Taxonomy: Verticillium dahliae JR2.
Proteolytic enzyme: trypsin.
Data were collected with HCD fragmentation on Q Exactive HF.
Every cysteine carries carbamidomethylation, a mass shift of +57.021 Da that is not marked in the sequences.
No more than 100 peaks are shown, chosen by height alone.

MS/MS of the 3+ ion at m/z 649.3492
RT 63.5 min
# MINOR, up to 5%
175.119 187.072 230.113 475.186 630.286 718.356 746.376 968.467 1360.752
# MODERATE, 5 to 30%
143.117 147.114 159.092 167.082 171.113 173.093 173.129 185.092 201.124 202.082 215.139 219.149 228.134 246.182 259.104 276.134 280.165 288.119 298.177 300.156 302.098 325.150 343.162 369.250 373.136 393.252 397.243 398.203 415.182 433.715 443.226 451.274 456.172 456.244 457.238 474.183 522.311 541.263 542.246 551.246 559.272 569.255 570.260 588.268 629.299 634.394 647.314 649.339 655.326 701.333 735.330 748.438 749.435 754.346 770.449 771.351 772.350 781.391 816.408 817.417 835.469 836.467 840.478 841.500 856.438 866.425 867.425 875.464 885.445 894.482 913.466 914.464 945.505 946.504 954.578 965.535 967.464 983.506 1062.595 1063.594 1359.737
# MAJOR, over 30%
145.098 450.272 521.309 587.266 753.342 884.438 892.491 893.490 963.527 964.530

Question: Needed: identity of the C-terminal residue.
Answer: Lysine, written K.

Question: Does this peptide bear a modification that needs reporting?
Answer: Negative.

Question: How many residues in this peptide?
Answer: 20 residues.

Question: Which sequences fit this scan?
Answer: TADGELPSLVAGSNIAGFVK
Assignment confidence: secure

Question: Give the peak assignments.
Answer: 147.114 (y1+), 246.182 (y2+), 393.252 (y3+), 450.272 (y4+), 521.309 (y5+), 634.394 (y6+), 748.438 (y7+), 835.469 (y8+), 892.491 (y9+), 963.527 (y10+), 1062.595 (y11+), 173.093 (b2+), 288.119 (b3+), 474.183 (b5+), 587.266 (b6+), 771.351 (b8+), 884.438 (b9+), 983.506 (b10+), 875.464 (y9-NH3+), 456.172 (b5-H2O+), 569.255 (b6-H2O+), 753.342 (b8-H2O+), 866.425 (b9-H2O+), 145.098 (a2+), 559.272 (a6+), 856.438 (a9+), 143.117 (internal-VA-CO), 167.082 (internal-PS-H2O), 171.113 (internal-VA), 173.129 (internal-SL-CO), 185.092 (internal-PS), 187.072 (internal-AD), 201.124 (internal-SL), 202.082 (internal-SN), 228.134 (internal-NI), 259.104 (internal-GSN), 276.134 (internal-AGF), 280.165 (internal-LPS-H2O), 298.177 (internal-LPS), 300.156 (internal-GEL), 302.098 (internal-DGE), 373.136 (internal-ADGE), 397.243 (internal-PSLV), 415.182 (internal-DGEL), 451.274 (y4+ 13C), 475.186 (b5+ 13C), 522.311 (y5+ 13C), 570.260 (b6-H2O+ 13C), 588.268 (b6+ 13C), 749.435 (y7+ 13C), 754.346 (b8-H2O+ 13C), 772.350 (b8+ 13C), 836.467 (y8+ 13C), 867.425 (b9-H2O+ 13C), 885.445 (b9+ 13C), 893.490 (y9+ 13C), 964.530 (y10+ 13C), 965.535 (y10+ 13C2), 1063.594 (y11+ 13C)